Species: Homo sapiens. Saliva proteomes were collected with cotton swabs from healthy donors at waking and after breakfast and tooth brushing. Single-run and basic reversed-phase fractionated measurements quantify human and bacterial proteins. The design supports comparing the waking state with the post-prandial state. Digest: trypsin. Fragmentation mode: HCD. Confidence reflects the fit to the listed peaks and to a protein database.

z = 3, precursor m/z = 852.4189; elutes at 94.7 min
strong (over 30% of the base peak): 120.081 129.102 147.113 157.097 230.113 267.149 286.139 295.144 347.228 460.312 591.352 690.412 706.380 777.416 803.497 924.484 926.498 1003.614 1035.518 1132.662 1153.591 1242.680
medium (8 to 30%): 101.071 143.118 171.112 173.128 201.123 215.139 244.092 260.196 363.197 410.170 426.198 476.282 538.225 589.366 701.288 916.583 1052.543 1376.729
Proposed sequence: FFDQ[Deamidated]YRSGSLSLTQFADMISLK (confidence 0.50); FFDQYR[Deamidated]SGSLSLTQFADMISLK (confidence 0.40); FFDQYRSGSLSLTQFADMISLK picked at isotope +1 (confidence 0.10)
Protein: Desmoplakin (DSP, P15924); Position in protein: 2543-2564; Species: Homo sapiens; Precursor neutral mass: 2554.235 Da
Interpreted peaks for the leading candidate: 777.416 [y7] | 120.081 [imm F] | 924.484 [y8] | 347.228 [y3] | 706.380 [y6] | 129.102 [y1-H2O] | 591.352 [y5] | 1153.591 [y10] | 267.149 [a2] | 230.113 [int TQ] | 147.113 [y1] | 295.144 [b2] | 460.312 [y4] | 1035.518 [y9-NH3] | 1052.543 [y9] | 410.170 [b3] | 260.196 [y2] | 201.123 [int SL] | 173.128 [int SL-CO] | 215.139 [int LT] | 101.071 [imm Q]